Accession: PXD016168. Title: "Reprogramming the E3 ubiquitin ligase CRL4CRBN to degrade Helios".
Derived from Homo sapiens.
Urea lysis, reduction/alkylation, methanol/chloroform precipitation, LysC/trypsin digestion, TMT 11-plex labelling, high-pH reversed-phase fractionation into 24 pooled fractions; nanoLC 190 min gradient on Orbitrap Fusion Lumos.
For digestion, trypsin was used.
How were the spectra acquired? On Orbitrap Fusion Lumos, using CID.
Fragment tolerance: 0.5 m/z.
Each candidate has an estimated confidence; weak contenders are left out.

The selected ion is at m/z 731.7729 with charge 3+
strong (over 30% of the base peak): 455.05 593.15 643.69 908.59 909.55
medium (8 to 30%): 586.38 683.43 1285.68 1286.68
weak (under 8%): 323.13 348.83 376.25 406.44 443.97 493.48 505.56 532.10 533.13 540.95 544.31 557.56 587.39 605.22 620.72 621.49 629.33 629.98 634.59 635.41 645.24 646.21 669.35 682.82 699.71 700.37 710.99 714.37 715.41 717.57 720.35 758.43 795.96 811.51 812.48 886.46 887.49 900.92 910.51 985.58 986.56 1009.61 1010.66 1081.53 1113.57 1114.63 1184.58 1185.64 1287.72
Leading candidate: (+229.16)-NTVTLQVQATPPQPIK(+229.16)
Probability: 99%
Monoisotopic mass: 2192.2934 Da
Explained intensity: 63%
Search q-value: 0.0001
Neutral mass: 2192.297 Da
Ions assigned:
376.25 → y1
455.05 → y6(2+)
586.38 → y3
587.39 → y3 isotope
593.15 → b9(2+)
643.69 → b10(2+)
682.82 → b11-18(2+)
811.51 → y5
812.48 → y5 isotope
886.46 → b6
908.59 → y6
985.58 → b7
1009.61 → y7
1285.68 → b10